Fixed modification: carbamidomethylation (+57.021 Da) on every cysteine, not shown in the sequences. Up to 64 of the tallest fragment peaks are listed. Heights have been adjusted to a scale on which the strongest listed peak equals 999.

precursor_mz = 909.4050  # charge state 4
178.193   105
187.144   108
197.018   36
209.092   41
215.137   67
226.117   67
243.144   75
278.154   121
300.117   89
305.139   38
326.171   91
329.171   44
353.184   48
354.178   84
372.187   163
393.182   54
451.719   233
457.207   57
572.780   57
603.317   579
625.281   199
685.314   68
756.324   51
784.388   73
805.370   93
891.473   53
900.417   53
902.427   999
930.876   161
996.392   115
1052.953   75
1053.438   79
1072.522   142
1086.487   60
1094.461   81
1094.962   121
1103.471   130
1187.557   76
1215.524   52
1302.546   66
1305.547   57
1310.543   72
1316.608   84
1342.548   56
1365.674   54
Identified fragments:
278.15  y2
393.18  y3
603.32  y5
805.37  y7
902.43  y8
451.72  y8++
1072.52  y10
1187.56  y11
1316.61  y12
243.14  b2
372.19  b3
685.31  b6
784.39  b7
930.88  b16++
996.39  b17++
1052.95  b18++
1103.47  b19++
1310.54  b23++
226.12  b2-NH3
354.18  b3-H2O
1094.46  b19-H2O++
1094.96  b19-NH3++
1215.52  b21-H2O++
187.14  int(IT-CO)
215.14  int(IT)
300.12  int(PSD)
326.17  int(DPL)
457.21  int(PLDM)
625.28  int(PSDPLD)
Best match: NKEPSEVDDAEDKCENMITIEN[Deamidated]GIPSDPLDMK (confident)
Modified residues: deamidation on N22
Molecular formula: C149H240N38O61S3
Monoisotopic mass: 3633.6008 Da
Error: -2.7 ppm
Backbone bonds with an ion: 17 of 31
Source protein: Collectrin (CLTRN, Q9HBJ8)
Observed mass: 3633.591 Da
Order not fixed by the main ion series: N1-K2, P4-E6, D8-N16, S26-D27, P28-L29, M31-K32

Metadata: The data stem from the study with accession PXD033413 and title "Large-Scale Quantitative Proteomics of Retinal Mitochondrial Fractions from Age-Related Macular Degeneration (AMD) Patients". The sample is from Homo sapiens. Experimental condition: material: retinal pigment epithelium, organelle-enriched fraction; clinical group: no AMD (Minnesota Grading System stage 1). The protein sample was treated with trypsin for digestion. Which instrument? Orbitrap Fusion Lumos.